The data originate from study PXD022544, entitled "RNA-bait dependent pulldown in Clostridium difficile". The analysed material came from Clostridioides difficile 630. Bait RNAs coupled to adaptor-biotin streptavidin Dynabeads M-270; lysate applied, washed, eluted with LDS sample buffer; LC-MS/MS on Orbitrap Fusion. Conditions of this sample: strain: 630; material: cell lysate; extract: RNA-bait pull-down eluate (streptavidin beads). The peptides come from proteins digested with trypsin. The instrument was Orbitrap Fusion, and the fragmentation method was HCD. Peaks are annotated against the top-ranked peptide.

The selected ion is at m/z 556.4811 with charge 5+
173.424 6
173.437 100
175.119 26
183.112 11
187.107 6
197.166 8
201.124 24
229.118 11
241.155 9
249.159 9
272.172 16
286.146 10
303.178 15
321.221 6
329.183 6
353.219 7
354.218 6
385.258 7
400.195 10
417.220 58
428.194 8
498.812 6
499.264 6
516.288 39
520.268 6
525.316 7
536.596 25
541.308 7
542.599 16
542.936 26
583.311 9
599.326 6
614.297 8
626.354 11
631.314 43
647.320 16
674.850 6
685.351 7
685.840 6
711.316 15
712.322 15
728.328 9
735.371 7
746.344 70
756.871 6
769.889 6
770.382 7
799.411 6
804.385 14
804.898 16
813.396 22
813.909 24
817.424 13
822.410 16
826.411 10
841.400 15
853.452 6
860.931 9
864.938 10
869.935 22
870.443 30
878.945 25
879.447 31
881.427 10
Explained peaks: {"y(1)": 175.119, "b(2)-NH3": 183.112, "int. SL": 201.124, "int. VE": 229.118, "y(2)": 303.178, "b(3)": 329.183, "y(3)-NH3": 400.195, "y(3)": 417.220, "y(4)-NH3": 499.264, "y(4)": 516.288, "y(5)": 631.314, "y(6)-H2O": 728.328, "b(14)++": 735.371, "y(6)": 746.344, "b(15)-H2O++": 769.889, "b(15)-NH3++": 770.382, "b(16)-H2O++": 813.396, "b(16)++": 822.410, "b(17)-H2O++": 869.935, "b(17)-H2O++ isotope": 870.443, "b(17)++": 878.945, "b(17)++ isotope": 879.447}
Best candidate: KAEKLVEDGGFGHTSSLYIDDVNQR
Estimated confidence: 90%
Mods: none
Elemental formula: C120H188N34O42
Intensity explained: 48%
Backbone bonds with an ion: 10 of 24
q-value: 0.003
Protein: Aldehyde-alcohol dehydrogenase (adhE1, Q184F6)
Neutral mass: 2777.369 Da